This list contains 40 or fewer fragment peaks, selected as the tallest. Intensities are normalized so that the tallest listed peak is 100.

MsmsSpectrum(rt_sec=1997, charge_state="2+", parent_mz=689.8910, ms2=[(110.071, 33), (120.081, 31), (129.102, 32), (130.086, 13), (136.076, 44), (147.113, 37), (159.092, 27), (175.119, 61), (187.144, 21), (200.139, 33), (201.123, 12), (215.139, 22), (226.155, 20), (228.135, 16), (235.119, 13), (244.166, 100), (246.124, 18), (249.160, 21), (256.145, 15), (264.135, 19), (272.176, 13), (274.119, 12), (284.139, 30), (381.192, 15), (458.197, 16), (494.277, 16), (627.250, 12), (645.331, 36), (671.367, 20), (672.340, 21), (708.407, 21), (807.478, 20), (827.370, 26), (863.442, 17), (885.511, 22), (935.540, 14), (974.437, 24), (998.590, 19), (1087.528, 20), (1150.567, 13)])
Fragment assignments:
129.10: y1-H2O
130.09: y1-NH3
147.11: y1
159.09: Imm-W
226.16: y2-H2O
244.17: y2
381.19: b3
494.28: b4
671.37: y6
708.41: b6
807.48: b7
885.51: y8
935.54: b8
998.59: y9
Rank 1: PPWITLVQAEPK, probability 99%
PTMs: none; Theoretical neutral mass: 1377.7656 Da; Precursor error: +1.3 ppm; Matched intensity: 38%; Cleavages seen: 7 of 11; Precursor neutral mass: 1377.767 Da; Cleavage: one end was not made by the enzyme

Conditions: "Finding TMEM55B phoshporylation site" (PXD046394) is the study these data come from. The sample analysed here came from Homo sapiens. GFP-Trap immunoprecipitation from U2OS lysates, SDS-PAGE, and excision of gel bands. Proteins were reduced with TCEP, alkylated with chloroacetamide and digested with chymotrypsin. Analysed by nanoLC on an Orbitrap Fusion Lumos; phosphosites scored with Mascot/ptmRS. Conditions of this sample: strain: U2OS; material: cells; genotype: TMEM55B wild type-GFP expression (adenovirus); treatment: sodium arsenite; dose: 300 µM; time: 2 h; extract: GFP pull-down, gel band, chymotrypsin digest. The spectra come from Orbitrap Fusion Lumos, and fragmentation was by HCD.